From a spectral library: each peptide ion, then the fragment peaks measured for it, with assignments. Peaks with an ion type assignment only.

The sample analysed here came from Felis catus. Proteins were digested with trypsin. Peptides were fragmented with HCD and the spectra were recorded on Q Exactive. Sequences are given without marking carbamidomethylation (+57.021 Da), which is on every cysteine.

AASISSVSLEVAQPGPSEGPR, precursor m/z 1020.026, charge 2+
[173.129, 2] "internal SI-CO",
[201.123, 2] "internal SI",
[212.103, 4] "b3-H2O",
[230.113, 5] "b3",
[272.172, 1] "y2",
[288.156, 1] "internal SIS",
[315.204, 2] "a4",
[325.186, 6] "b4-H2O",
[329.193, 11] "y3",
[343.198, 2] "b4",
[380.193, 3] "internal QPGP",
[412.220, 4] "b5-H2O",
[429.234, 1] "internal VSLE",
[430.229, 3] "b5",
[498.255, 1] "y10^2",
[499.252, 3] "b6-H2O",
[517.263, 2] "b6",
[598.320, 7] "b7-H2O",
[642.317, 6] "y6",
[685.352, 4] "b8-H2O",
[699.342, 4] "y7",
[703.365, 1] "b8",
[779.367, 1] "y8-NH3",
[796.394, 100] "y8",
[907.426, 6] "y9-NH3",
[924.452, 18] "y9",
[927.477, 3] "b10-H2O",
[945.480, 2] "b10",
[995.492, 23] "y10",
[1094.560, 15] "y11",
[1205.585, 1] "y12-H2O",
[1223.604, 13] "y12",
[1336.692, 7] "y13",
[1423.717, 17] "y14",
[1522.763, 3] "y15",
[1609.814, 2] "y16"
Estimated confidence: 99%